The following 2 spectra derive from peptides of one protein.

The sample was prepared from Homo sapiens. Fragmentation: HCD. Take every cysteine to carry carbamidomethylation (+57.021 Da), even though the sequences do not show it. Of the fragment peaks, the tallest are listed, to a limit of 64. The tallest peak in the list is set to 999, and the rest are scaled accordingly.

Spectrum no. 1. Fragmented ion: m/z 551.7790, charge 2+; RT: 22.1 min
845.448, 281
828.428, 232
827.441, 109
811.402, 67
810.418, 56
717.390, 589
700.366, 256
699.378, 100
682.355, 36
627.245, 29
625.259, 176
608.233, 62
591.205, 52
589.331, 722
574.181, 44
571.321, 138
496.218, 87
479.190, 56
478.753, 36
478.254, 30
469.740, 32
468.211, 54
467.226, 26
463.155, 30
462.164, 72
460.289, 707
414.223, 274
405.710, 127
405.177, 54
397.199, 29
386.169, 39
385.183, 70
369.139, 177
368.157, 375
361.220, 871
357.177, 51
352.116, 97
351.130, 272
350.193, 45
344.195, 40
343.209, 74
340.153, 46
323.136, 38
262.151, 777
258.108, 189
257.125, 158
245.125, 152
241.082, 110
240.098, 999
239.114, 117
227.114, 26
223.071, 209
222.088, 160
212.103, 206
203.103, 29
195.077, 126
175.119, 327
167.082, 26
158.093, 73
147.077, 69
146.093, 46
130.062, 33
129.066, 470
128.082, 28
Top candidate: EQQQEVVSR (99%)
Interpreted peaks:
845.448, 281 y7
828.428, 232 y7-NH3
827.441, 109 y7-H2O
811.402, 67 unknown
810.418, 56 unknown
717.390, 589 y6
700.366, 256 y6-NH3
699.378, 100 y6-H2O
682.355, 36 unknown
627.245, 29 unknown
625.259, 176 b5-H2O
608.233, 62 unknown
591.205, 52 unknown
589.331, 722 y5
574.181, 44 unknown
571.321, 138 y5-H2O
496.218, 87 b4-H2O
479.190, 56 unknown
478.753, 36 y8-H2O^2 13C
478.254, 30 y8-H2O^2
469.740, 32 unknown
468.211, 54 unknown
467.226, 26 unknown
463.155, 30 unknown
462.164, 72 unknown
460.289, 707 y4
414.223, 274 y7-H2O^2
405.710, 127 unknown
405.177, 54 unknown
397.199, 29 unknown
386.169, 39 b3
385.183, 70 int(QQQ)
369.139, 177 b3-NH3
368.157, 375 b3-H2O
361.220, 871 y3
357.177, 51 int(QEV)
352.116, 97 unknown
351.130, 272 unknown
350.193, 45 y6-H2O^2
344.195, 40 y3-NH3
343.209, 74 y3-H2O
340.153, 46 unknown
323.136, 38 unknown
262.151, 777 y2
258.108, 189 b2
257.125, 158 int(QQ)
245.125, 152 y2-NH3
241.082, 110 b2-NH3
240.098, 999 b2-H2O
239.114, 117 unknown
227.114, 26 unknown
223.071, 209 unknown
222.088, 160 unknown
212.103, 206 unknown
203.103, 29 unknown
195.077, 126 unknown
175.119, 327 y1
167.082, 26 unknown
158.093, 73 y1-NH3
147.077, 69 unknown
146.093, 46 unknown
130.062, 33 unknown
129.066, 470 unknown
128.082, 28 unknown

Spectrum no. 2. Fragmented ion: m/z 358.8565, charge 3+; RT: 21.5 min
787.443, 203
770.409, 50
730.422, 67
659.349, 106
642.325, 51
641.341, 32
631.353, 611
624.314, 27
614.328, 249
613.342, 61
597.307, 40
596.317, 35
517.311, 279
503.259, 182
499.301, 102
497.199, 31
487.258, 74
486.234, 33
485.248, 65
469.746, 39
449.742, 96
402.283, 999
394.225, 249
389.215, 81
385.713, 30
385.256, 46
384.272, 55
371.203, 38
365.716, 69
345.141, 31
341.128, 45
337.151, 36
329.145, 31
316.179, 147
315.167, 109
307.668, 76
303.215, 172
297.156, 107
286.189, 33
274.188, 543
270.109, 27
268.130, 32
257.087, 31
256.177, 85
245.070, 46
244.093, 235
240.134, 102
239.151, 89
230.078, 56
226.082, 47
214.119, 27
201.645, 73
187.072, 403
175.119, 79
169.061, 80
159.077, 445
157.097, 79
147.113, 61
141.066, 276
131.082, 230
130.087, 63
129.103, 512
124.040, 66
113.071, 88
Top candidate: TGEGVNDVRK (99%)
Interpreted peaks:
787.443, 203 y7
770.409, 50 unknown
730.422, 67 y6
659.349, 106 unknown
642.325, 51 unknown
641.341, 32 unknown
631.353, 611 y5
624.314, 27 unknown
614.328, 249 y5-NH3
613.342, 61 y5-H2O
597.307, 40 unknown
596.317, 35 unknown
517.311, 279 y4
503.259, 182 unknown
499.301, 102 y4-H2O
497.199, 31 unknown
487.258, 74 y9^2
486.234, 33 unknown
485.248, 65 int(NDVR)
469.746, 39 unknown
449.742, 96 y8-H2O^2
402.283, 999 y3
394.225, 249 y7^2
389.215, 81 unknown
385.713, 30 y7-NH3^2
385.256, 46 y3-NH3
384.272, 55 y3-H2O
371.203, 38 int(DVR)
365.716, 69 y6^2
345.141, 31 b4
341.128, 45 unknown
337.151, 36 unknown
329.145, 31 int(VND)
316.179, 147 y5^2
315.167, 109 unknown
307.668, 76 y5-NH3^2
303.215, 172 y2
297.156, 107 unknown
286.189, 33 y2-NH3
274.188, 543 unknown
270.109, 27 b3-H2O
268.130, 32 unknown
257.087, 31 unknown
256.177, 85 int(VR)
245.070, 46 unknown
244.093, 235 int(GEG)
240.134, 102 unknown
239.151, 89 unknown
230.078, 56 int(ND)
226.082, 47 int(GEG-H2O)
214.119, 27 int(VN)
201.645, 73 y3^2
187.072, 403 int(GE)
175.119, 79 unknown
169.061, 80 int(GE-H2O)
159.077, 445 b2
157.097, 79 int(GV)
147.113, 61 y1
141.066, 276 b2-H2O
131.082, 230 a2
130.087, 63 y1-NH3
129.103, 512 y1-H2O
124.040, 66 unknown
113.071, 88 unknown

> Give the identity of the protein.
Drebrin-like protein (DBNL, Q9UJU6).

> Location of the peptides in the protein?
TGEGVNDVRK (85-94), EQQQEVVSR (238-246).

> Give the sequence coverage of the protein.
19 of 430 amino acid residues (4%).